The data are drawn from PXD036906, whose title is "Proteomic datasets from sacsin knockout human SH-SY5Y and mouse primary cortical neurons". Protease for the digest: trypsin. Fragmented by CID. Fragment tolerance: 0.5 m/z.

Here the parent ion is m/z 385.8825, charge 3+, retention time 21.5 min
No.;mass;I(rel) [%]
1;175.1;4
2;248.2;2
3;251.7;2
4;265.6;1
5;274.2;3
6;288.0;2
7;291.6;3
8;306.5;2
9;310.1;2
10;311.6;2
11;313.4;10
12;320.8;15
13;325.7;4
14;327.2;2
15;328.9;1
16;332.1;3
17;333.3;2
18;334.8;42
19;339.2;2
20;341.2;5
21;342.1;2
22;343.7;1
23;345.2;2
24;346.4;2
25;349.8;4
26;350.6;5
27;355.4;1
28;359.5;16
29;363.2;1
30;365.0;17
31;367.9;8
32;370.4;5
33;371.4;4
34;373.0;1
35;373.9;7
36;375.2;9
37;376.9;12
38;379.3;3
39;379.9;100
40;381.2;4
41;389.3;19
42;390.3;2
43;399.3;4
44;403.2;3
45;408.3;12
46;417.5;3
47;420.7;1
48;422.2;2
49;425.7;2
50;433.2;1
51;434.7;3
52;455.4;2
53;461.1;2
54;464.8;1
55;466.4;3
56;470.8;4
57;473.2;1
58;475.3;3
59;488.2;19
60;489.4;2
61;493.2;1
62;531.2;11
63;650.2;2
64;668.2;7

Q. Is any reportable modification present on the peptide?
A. Yes, it bears a TMT 6/10/11-plex tag on the N-terminus.

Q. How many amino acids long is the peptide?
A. Length: 8 residues.

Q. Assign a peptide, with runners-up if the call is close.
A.
  [TMT6plex]-EGDHVTIR: almost certain, 99%

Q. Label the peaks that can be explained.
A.
| m/z | ion |
|---|---|
| 175.1 | y(1) |
| 313.4 | y(5)²⁺ |
| 334.8 | b(4)²⁺ |
| 375.2 | b(5)-H2O²⁺ |
| 379.9 | parent-H2O³⁺ |
| 389.3 | y(3) |
| 390.3 | y(3)+i |
| 434.7 | b(6)²⁺ |
| 488.2 | y(4) |
| 489.4 | y(4)+i |
| 531.2 | b(3) |
| 668.2 | b(4) |